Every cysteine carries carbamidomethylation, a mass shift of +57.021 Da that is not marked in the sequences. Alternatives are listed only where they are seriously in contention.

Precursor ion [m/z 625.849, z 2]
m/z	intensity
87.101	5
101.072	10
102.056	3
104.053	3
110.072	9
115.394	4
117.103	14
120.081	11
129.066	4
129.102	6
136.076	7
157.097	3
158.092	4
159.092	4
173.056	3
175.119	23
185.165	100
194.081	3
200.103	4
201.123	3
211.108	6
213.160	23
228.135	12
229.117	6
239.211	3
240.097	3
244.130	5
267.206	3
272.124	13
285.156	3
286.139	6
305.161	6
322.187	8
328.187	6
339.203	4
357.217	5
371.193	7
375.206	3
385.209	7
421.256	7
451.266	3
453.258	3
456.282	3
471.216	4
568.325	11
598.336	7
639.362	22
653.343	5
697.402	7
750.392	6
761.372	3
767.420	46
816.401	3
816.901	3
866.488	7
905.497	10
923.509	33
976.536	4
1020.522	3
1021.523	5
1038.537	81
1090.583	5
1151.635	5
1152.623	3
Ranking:
  VIDGVQAFVFR (secure, 99%)
Monoisotopic mass: 1249.6819 Da
Backbone bonds with an ion: 9 of 10
Precursor neutral mass: 1249.683 Da
Ion assignments:
  101.072 Imm-Q
  120.081 Imm-F
  129.102 int GV-CO
  157.097 int GV
  158.092 y1-NH3
  173.056 int DG
  175.119 y1
  185.165 a2
  200.103 int QA
  201.123 int ID-CO
  213.160 b2
  229.117 int ID
  272.124 int DGV
  285.156 int GVQ
  286.139 int IDG
  305.161 y2-NH3
  322.187 y2
  328.187 b3
  385.209 b4
  421.256 y3
  568.325 y4
  639.362 y5
  750.392 y6-NH3
  767.420 y6
  866.488 y7
  923.509 y8
  1020.522 y9-H2O
  1038.537 y9
Probable second peptide in the scan: VQQTDSQNAHAVFYLR [z=3] - b2 228.135, y3 451.266, y4 598.336, y5 697.402, y7 905.497, y8 976.536, y9 1090.583

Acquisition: Proteins were subjected to digestion with trypsin. Fragmented by HCD.